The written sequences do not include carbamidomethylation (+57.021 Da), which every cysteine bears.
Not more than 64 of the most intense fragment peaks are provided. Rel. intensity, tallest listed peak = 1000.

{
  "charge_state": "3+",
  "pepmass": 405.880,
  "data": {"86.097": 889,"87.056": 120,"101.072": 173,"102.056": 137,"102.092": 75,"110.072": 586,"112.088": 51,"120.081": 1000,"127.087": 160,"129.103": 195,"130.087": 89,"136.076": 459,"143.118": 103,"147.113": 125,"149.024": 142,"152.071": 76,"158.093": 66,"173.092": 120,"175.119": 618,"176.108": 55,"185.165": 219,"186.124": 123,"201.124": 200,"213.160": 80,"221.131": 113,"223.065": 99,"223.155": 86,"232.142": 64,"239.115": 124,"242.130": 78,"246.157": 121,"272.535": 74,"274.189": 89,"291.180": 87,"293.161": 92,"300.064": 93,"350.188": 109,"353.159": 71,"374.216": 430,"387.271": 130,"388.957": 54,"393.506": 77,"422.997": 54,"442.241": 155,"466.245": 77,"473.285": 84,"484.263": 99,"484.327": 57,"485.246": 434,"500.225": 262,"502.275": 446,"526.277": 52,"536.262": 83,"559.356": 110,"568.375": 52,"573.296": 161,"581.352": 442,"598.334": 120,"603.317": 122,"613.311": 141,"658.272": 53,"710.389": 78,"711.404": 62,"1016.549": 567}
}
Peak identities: {"y1 +R": 175.119, "y2 +A": 246.157, "y3 +Q": 374.216, "y4 +Q": 502.275, "y5 +T": 603.317, "y8++ +HNL": 484.263, "b4": 500.225, "b5 +L": 613.311, "y1-NH3": 158.093, "y4-NH3": 485.246, "y5-H2O++": 293.161, "a2": 221.131, "internal TH": 239.115, "internal THN": 353.159, "internal THNL": 466.245, "imm. L/I": 86.097, "imm. N": 87.056, "imm. Q": 101.072, "imm. H": 110.072, "imm. R-NH3": 112.088, "imm. F": 120.081}
Best candidate: FTHNLTQQAR, probability 0.99
PTMs: none | Calculated mass: 1214.6156 Da | Precursor neutral mass: 1214.618 Da | Order not fixed by the main ion series: F1-T2, H3-N4

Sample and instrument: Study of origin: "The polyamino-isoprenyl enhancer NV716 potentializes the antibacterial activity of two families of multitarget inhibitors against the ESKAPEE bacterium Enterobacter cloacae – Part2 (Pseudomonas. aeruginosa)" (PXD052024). Species sampled: Pseudomonas aeruginosa BWHPSA046. Experimental condition: strain: PAO1; material: total cell lysate; extract: streptavidin enrichment of desthiobiotin-clicked proteins. The digestion used trypsin. Spectra from Q Exactive Plus. Charge deconvolution was applied to those fragments whose charge was readable.